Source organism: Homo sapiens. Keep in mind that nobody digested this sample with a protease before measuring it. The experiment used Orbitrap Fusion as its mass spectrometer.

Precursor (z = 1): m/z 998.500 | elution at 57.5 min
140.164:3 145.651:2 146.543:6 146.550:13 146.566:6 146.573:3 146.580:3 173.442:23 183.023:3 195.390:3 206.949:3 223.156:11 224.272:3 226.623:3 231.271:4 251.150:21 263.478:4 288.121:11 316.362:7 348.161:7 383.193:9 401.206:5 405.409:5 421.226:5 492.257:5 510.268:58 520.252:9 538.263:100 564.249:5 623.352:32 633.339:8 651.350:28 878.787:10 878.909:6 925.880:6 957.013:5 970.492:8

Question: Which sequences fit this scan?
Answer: GETIHIPTM
P(correct): 98%

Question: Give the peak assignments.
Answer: 288.121 b3+, 348.161 y3+, 383.193 b4-H2O+, 401.206 b4+, 510.268 a5+, 520.252 b5-H2O+, 538.263 b5+, 623.352 a6+, 633.339 b6-H2O+, 651.350 b6+

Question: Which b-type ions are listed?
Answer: b3, b4, b5 and b6.